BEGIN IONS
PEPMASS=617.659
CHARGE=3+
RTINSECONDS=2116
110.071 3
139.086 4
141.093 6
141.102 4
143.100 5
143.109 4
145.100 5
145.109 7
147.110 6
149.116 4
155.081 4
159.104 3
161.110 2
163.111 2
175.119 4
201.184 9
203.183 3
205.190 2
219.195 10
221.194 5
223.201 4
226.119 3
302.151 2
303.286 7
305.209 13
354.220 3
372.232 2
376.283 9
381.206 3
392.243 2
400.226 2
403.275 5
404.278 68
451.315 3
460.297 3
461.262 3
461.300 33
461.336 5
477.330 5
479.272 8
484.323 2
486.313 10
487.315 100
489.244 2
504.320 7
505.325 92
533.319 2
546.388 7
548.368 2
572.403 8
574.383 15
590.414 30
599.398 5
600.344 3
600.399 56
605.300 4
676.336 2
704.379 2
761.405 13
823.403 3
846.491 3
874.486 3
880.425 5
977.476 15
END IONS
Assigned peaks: {"175.119": "y1 +R", "605.300": "y5", "676.336": "y6 +A", "823.403": "y7 +F", "880.425": "y8 +G", "977.476": "y9 +P", "489.244": "y9²⁺", "392.243": "b1 +[+304.2054]-S", "479.272": "b2 +S", "704.379": "b4 +PQ", "761.405": "b5 +G", "874.486": "b6 +L", "461.262": "b2-H2O", "846.491": "a6", "305.209": "whole tag"}
Candidates:
#1 [+304.2054]-SSPQGLPGFASNQTR (probable, 90%)
Mods: an iTRAQ 8-plex tag on the N-terminus; Explained intensity: 12%; Neutral mass: 1849.955 Da

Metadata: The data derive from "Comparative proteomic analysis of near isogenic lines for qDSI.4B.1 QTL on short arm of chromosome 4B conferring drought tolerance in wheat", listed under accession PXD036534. Source organism: Triticum aestivum. Experimental condition: strain: near-isogenic line pair qDSI.4B.1-8; material: flag leaf; time: 7 days after anthesis; fraction: 8. Peptides were generated by digestion with trypsin. Instrument | Q Exactive HF.